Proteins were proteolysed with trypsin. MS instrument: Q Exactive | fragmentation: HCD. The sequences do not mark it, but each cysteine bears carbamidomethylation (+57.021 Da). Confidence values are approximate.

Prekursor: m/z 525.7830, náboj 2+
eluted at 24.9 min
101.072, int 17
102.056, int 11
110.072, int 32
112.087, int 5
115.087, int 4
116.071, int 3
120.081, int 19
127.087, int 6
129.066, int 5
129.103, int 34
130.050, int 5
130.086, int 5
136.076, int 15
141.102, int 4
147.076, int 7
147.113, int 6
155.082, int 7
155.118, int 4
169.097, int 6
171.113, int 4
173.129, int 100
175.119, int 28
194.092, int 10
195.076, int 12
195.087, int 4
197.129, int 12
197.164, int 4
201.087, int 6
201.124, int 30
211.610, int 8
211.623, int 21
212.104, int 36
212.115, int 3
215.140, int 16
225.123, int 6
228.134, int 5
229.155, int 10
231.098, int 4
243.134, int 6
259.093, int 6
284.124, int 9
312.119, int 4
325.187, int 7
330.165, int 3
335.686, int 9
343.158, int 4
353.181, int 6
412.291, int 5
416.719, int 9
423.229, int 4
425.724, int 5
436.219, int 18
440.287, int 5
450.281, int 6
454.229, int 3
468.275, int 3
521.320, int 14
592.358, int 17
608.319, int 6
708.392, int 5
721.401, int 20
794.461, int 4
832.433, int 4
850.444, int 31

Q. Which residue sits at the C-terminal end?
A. That is arginine (R).

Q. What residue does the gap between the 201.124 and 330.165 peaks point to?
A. Measured gap 129.041 versus residue mass 129.043: a match to glutamate (E).

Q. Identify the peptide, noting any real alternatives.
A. SLEEAAFKR 99%

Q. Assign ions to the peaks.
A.
102.06: imm. E
112.09: imm. R-NH3
120.08: imm. F
173.13: a2
175.12: y1
201.12: b2
330.17: b3
416.72: y7-H2O++
425.72: y7++
450.28: y3
521.32: y4
592.36: y5
721.40: y6
832.43: y7-H2O
850.44: y7